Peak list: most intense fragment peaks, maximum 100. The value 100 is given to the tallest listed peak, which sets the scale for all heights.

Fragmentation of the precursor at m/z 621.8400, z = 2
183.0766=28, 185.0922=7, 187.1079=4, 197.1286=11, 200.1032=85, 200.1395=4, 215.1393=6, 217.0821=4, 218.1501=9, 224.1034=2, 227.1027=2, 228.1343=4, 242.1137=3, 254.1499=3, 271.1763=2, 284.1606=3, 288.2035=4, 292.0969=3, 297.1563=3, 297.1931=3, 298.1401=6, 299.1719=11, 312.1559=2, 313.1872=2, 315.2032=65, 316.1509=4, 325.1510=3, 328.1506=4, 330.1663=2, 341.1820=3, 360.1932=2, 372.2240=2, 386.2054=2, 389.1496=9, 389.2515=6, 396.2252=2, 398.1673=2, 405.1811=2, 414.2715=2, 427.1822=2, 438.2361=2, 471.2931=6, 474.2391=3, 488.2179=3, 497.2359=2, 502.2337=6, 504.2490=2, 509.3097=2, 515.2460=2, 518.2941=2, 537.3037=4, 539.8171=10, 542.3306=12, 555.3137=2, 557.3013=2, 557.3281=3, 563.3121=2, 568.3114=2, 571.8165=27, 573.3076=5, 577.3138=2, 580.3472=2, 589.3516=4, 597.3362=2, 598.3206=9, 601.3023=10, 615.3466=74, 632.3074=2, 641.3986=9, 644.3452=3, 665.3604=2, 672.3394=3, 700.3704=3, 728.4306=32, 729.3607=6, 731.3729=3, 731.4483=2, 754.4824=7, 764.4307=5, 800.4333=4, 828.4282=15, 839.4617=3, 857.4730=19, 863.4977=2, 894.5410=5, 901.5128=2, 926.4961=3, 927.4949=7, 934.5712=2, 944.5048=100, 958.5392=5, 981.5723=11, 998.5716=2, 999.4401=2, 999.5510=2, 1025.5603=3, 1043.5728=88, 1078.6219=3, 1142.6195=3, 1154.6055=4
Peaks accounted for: 288.2035 (y2 +IR), 389.2515 (y3 +T), 518.2941 (y4 +E), 615.3466 (y5 +P), 728.4306 (y6 +I), 857.4730 (y7 +E), 944.5048 (y8 +S), 1043.5728 (y9 +V), 200.1032 (b2 +AQ), 299.1719 (b3 +V), 386.2054 (b4 +S), 515.2460 (b5 +E), 372.2240 (y3-NH3), 597.3362 (y5-H2O), 598.3206 (y5-NH3), 839.4617 (y7-H2O), 926.4961 (y8-H2O), 1025.5603 (y9-H2O), 1154.6055 (y10-NH3), 577.3138 (y10-H2O^2+), 183.0766 (b2-NH3), 497.2359 (b5-H2O), 271.1763 (a3), 187.1079 (int(VS)), 200.1395 (int(QV-CO)), 215.1393 (int(TI)), 217.0821 (int(SE)), 227.1027 (int(PE)), 228.1343 (int(QV)), 298.1401 (int(VSE-H2O)), 312.1559 (int(SEI-H2O)), 316.1509 (int(VSE)), 328.1506 (int(PET)), 330.1663 (int(SEI))
Likeliest peptide: AQVSEIPETIR (confidence 99%)
Modifications: none; Elemental formula: C53H91N15O19; Monoisotopic mass: 1241.6616 Da; Precursor mass error: +3.1 ppm; Share of listed intensity explained: 60%; Cleavages seen: 8 of 10; Species: Chlorobaculum tepidum; Residues whose order the peaks leave open: A1-Q2, I10-R11
Another precursor seems to contribute: VPSGM(ox)LVAGVPAK (2+), giving 197.1286 (b2), 218.1501 (y2), 284.1606 (b3), 315.2032 (y3), 341.1820 (b4), 414.2715 (y4), 471.2931 (y5), 488.2179 (b5), 542.3306 (y6), 601.3023 (b6), 641.3986 (y7), 700.3704 (b7), 754.4824 (y8), 828.4282 (b9), 901.5128 (y9), 927.4949 (b10), 958.5392 (y10), 1142.6195 (y12)

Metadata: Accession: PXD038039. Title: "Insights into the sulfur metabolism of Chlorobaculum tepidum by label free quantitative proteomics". Biological source: Chlorobaculum tepidum TLS. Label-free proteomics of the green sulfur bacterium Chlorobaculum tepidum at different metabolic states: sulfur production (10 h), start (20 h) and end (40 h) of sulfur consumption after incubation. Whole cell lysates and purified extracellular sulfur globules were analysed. Sample details: material: whole cell lysate; time: 20 hours post incubation. The protease used was trypsin. Fragmentation = HCD.